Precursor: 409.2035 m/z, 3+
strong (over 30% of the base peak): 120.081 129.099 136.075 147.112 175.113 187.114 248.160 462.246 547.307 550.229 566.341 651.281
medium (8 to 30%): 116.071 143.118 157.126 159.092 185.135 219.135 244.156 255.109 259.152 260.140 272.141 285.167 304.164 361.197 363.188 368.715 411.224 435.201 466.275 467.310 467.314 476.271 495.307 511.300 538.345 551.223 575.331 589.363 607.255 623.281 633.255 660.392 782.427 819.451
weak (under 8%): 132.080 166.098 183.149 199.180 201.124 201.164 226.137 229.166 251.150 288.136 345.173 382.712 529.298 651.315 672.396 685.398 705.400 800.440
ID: DRYDTITWR
Confidence: 98%
Elemental formula: C54H80N16O17
Error: -0.1 ppm
Share of listed intensity explained: 29%
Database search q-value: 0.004
Measured neutral mass: 1224.589 Da
Residues whose order the peaks leave open: D1-Y3, W8-R9
Fragment ions:
  136.075 Imm-Y
  159.092 Imm-W
  255.109 b2-NH3
  361.197 y2
  435.201 b3
  462.246 y3
  550.229 b4
  575.331 y4
  623.281 a5
  633.255 b5-H2O
  651.281 b5

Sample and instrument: enzyme=trypsin.